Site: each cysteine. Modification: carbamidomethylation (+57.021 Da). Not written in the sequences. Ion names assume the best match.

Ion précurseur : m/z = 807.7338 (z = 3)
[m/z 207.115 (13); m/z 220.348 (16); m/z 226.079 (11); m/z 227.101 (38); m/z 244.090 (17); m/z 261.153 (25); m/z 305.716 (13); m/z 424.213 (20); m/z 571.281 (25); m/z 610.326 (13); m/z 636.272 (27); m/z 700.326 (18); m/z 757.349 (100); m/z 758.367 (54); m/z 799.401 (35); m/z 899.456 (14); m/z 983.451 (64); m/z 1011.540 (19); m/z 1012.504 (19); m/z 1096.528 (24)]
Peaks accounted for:
ion	m/z
y2 +NK	261.153
y3 +Y	424.213
y4 +F	571.281
y5 +E	700.326
y6 +V	799.401
y8 +LV	1011.540
b6	757.349
b8 +PE	983.451
b9 +I	1096.528
NE-H2O internal	226.079
PE internal	227.101
NE internal	244.090
Match: ERDEINPEINEALVVEFYNK
Certainty: strong
Modifications: none
Formula: C107H165N27O37
Precursor mass error: -2.6 ppm
Share of listed intensity explained: 70%
Protein: Small ribosomal subunit protein uS4 (rpsD, P66565)
Organism: Streptococcus pneumoniae
Order not shown by the fragments: E1-N6, P7-E8, N10-A12, L13-V14, N19-K20

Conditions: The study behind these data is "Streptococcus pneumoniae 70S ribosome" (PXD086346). Source species: Streptococcus pneumoniae TIGR4. Sample conditions: strain: TIGR4; material: purified 70S ribosome; genotype: wild type; extract: in-gel trypsin digest, three gel slices. Enzyme: trypsin. Spectra were acquired on Q Exactive HF.